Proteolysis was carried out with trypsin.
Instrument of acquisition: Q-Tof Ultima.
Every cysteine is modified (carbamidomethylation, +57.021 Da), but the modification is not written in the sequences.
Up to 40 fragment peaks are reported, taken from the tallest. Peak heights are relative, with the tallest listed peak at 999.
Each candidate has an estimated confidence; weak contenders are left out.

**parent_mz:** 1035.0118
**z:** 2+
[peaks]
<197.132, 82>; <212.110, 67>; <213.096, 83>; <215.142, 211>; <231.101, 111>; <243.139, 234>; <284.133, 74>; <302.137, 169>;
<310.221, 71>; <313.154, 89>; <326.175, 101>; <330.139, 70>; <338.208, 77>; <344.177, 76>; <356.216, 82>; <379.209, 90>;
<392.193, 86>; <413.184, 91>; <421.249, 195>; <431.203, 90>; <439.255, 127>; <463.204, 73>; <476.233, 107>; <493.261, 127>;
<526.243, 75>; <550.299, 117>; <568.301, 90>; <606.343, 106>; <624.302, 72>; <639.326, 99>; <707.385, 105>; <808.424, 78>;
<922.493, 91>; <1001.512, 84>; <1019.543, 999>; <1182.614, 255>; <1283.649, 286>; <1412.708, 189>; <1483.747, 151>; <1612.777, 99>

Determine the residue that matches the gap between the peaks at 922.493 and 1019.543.
The gap amounts to 97.050; the matching residue is proline (P) at residue mass 97.053.

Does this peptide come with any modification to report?
Nope.

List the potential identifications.
ELLTEAETYPNTTLNFGR
Probability correct: 99%
Competing matches: nothing close

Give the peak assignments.
* 379.209 = y3
* 493.261 = y4
* 606.343 = y5
* 707.385 = y6
* 808.424 = y7
* 922.493 = y8
* 1019.543 = y9
* 1182.614 = y10
* 1283.649 = y11
* 1412.708 = y12
* 1483.747 = y13
* 1612.777 = y14
* 243.139 = b2
* 356.216 = b3
* 476.233 = y4-NH3
* 1001.512 = y9-H2O
* 338.208 = b3-H2O
* 439.255 = b4-H2O
* 568.301 = b5-H2O
* 639.326 = b6-H2O
* 215.142 = a2
* 212.110 = internal PN
* 231.101 = internal TE
* 284.133 = internal TEA-H2O
* 302.137 = internal TEA
* 313.154 = internal PNT
* 330.139 = internal EAE

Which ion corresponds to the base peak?
The peak at m/z 1019.543 is assigned to y9, which represents the last 9 residues (PNTTLNFGR), charge 1+.

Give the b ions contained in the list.
b2 and b3.

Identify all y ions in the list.
y3, y4, y5, y6, y7, y8, y9, y10, y11, y12, y13 and y14.